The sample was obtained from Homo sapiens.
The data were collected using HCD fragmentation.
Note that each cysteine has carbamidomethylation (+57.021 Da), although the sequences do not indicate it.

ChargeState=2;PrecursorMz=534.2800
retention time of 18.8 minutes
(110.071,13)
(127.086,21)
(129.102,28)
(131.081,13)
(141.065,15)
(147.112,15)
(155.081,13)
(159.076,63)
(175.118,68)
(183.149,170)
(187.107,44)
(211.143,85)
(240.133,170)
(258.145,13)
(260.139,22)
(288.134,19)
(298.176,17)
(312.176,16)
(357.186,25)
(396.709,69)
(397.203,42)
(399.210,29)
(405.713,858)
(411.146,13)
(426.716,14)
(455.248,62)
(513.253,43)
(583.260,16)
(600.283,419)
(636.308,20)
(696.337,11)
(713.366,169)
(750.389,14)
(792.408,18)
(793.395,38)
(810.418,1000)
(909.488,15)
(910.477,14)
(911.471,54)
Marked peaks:
- H immonium, 110.071
- a2, 131.081
- b2-H2O, 141.065
- b2, 159.076
- y1, 175.118
- PL-CO internal, 183.149
- SV internal, 187.107
- PL internal, 211.143
- b3-H2O, 240.133
- b3, 258.145
- PLS internal, 298.176
- y2, 312.176
- y6²⁺, 357.186
- y7-H2O²⁺, 396.709
- y7-NH3²⁺, 397.203
- y3, 399.210
- y7²⁺, 405.713
- y8²⁺, 455.248
- y4, 513.253
- y5-NH3, 583.260
- y5, 600.283
- PLSNSH internal, 636.308
- y6-NH3, 696.337
- y6, 713.366
- y7-H2O, 792.408
- y7-NH3, 793.395
- y7, 810.418
- y8, 909.488
First choice: ASVPLSNSHR (confidence 99%)
PTMs: none; Chemical formula: C44H74N16O15; Explained intensity: 94%; Bond coverage: 8 of 9; From protein: GA-binding protein subunit beta-2 (GABPB2, Q8TAK5); Residues: 234-243